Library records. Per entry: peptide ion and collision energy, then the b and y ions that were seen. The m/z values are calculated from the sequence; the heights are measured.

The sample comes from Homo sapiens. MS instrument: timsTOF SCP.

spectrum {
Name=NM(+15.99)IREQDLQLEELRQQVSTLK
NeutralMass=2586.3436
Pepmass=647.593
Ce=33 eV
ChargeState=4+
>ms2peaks
262.086  696 "b(2)"
361.245  539 "y(3)"
452.203  539 "b(7)(2+)"
480.285  805 "y(8)(2+)"
547.345  497 "y(5)"
572.774  999 "b(9)(2+)"
601.349  599 "y(10)(2+)"
660.313  478 "b(5)"
665.870  575 "y(11)(2+)"
722.412  490 "y(12)(2+)"
786.441  509 "y(13)(2+)"
788.372  151 "b(6)"
842.983  412 "y(14)(2+)"
903.399  291 "b(7)"
1016.483  351 "b(8)"
1144.542  206 "b(9)"
}

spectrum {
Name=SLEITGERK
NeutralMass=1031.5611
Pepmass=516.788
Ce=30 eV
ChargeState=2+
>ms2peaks
303.214  355 "y(2)"
330.166  393 "b(3)"
432.257  412 "y(3)"
443.250  282 "b(4)"
489.278  320 "y(4)"
544.298  136 "b(5)"
590.326  999 "y(5)"
703.410  818 "y(6)"
730.362  488 "b(7)"
832.452  777 "y(7)"
}

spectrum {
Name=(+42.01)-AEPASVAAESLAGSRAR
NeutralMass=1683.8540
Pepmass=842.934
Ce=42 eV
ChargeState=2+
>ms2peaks
340.150  999 "b(3)"
402.257  683 "y(3)"
411.187  448 "b(4)"
498.219  602 "b(5)"
617.348  668 "y(6)"
668.325  272 "b(7)"
739.362  455 "b(8)"
817.464  668 "y(8)"
946.506  543 "y(9)"
1017.544  529 "y(10)"
}

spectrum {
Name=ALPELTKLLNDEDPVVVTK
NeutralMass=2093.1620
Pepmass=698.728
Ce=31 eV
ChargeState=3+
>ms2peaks
446.297  999 "y(4)"
642.419  929 "y(6)"
757.445  639 "y(7)"
907.001  762 "y(16)(2+)"
955.528  911 "y(17)(2+)"
}

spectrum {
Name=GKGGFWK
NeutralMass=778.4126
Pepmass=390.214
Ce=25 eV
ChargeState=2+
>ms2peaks
300.167  675 "b(4)"
333.192  510 "y(2)"
447.235  613 "b(5)"
594.303  999 "y(5)"
633.314  299 "b(6)"
722.398  376 "y(6)"
}